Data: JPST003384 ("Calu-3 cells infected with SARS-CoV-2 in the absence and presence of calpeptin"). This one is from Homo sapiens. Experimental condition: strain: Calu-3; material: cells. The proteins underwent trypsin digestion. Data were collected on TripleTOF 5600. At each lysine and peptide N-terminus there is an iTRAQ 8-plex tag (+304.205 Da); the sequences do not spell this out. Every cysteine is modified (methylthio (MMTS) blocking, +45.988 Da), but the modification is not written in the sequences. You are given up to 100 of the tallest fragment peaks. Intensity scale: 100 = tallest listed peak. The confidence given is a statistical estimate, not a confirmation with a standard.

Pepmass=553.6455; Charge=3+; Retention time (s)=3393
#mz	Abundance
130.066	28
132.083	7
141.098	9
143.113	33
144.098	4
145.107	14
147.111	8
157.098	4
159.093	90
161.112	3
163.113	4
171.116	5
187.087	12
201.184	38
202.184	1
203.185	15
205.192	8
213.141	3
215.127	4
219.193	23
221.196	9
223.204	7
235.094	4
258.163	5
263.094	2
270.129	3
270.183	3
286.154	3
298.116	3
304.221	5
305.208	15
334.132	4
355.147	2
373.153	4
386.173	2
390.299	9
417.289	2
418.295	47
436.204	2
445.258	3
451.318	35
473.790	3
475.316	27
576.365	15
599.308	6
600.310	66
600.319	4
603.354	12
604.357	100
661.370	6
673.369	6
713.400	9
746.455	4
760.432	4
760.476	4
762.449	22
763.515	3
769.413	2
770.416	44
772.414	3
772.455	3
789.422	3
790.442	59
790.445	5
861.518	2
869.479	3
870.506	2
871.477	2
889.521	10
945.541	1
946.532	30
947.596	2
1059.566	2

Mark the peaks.
451.318 is y1, 600.319 is y2, 713.400 is y3, 770.416 is y4, 869.479 is y5, 418.295 is b1, 475.316 is b2, 604.357 is b3, 790.442 is b4, 889.521 is b5, 946.532 is b6, 772.414 is b4-H2O, 390.299 is a1, 576.365 is a3, 762.449 is a4, 861.518 is a5, 157.098 is int VG, 270.183 is int VGL, 286.154 is int WV, 373.153 is int GEW, 159.093 is imm. W

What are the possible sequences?
LGEWVGLCK (almost certain)

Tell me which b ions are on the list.
b1, b2, b3, b4, b5 and b6.

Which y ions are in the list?
y1, y2, y3, y4 and y5.

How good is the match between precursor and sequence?
Computed m/z 553.6455, giving +0.1 ppm error.